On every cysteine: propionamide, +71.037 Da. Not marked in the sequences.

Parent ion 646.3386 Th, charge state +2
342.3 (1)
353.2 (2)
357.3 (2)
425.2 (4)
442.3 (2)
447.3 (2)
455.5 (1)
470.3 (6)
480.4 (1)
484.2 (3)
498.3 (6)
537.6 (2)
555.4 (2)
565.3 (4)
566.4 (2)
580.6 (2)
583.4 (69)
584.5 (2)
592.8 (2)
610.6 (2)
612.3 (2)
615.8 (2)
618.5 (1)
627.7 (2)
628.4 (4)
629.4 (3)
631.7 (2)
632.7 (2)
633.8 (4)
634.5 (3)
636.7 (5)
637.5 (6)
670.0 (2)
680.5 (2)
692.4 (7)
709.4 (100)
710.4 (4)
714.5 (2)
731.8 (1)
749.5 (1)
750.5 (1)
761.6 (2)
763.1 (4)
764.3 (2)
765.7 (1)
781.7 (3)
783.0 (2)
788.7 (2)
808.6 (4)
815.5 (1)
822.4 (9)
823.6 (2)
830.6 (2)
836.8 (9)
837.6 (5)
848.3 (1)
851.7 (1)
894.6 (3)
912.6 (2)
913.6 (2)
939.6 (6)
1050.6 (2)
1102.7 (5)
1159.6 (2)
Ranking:
1. LKDLLPQMYGN: 0.99
Calculated mass: 1290.6642 Da | Explained intensity: 67% | Bonds covered: 8 of 10
Annotated peaks:
b4: 470.3
y4: 484.2
a5: 555.4
b5: 583.4
b5 M+1: 584.5
precursor-H2O 2+: 637.5
b6: 680.5
y6-NH3: 692.4
y6: 709.4
y6 M+1: 710.4
b7: 808.6
y7: 822.4
y7 M+1: 823.6
b8: 939.6
y9: 1050.6
b9: 1102.7
b10: 1159.6

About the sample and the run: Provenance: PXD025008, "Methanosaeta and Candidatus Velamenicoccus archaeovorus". Proteolysis: trypsin. Run on LTQ Orbitrap Velos, fragmented with CID. Fragments were measured at unit resolution, so match them within 0.5 m/z.